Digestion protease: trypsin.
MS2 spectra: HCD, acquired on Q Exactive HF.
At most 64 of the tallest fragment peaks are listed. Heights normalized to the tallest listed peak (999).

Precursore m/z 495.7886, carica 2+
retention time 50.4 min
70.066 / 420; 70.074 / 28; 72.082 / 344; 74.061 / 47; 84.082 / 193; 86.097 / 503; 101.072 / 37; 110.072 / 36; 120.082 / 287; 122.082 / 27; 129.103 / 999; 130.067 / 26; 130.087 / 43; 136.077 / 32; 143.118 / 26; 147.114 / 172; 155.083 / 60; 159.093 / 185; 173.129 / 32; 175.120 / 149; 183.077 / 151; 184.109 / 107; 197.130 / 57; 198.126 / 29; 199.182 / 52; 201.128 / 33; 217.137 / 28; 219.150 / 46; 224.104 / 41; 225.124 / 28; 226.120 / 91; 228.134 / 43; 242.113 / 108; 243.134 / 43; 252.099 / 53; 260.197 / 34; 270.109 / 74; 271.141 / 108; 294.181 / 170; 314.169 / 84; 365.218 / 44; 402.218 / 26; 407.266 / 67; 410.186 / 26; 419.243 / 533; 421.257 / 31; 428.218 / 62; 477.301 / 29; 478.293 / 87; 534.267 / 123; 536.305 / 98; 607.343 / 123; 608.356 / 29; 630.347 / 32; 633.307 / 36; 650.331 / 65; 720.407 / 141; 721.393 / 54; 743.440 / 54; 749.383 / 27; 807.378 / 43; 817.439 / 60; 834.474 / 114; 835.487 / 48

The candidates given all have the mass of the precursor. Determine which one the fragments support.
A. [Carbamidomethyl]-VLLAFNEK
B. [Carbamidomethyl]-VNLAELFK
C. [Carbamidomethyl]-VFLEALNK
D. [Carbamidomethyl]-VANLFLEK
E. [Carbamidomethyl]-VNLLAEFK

Answer B: [Carbamidomethyl]-VNLAELFK.

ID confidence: very likely
Fragment ions: imm V (72.082), imm K-NH3 (84.082), imm L/I (86.097), imm F (120.082), a(1) (129.103), y(1)-NH3 (130.087), y(1) (147.114), int EL-H2O (225.124), int NL (228.134), int EL (243.134), b(2) (271.141), y(2) (294.181), int LAE (314.169), y(3) (407.266), int NLAE (428.218), y(4) (536.305), y(5) (607.343), y(7)-NH3 (817.439), y(7) (834.474)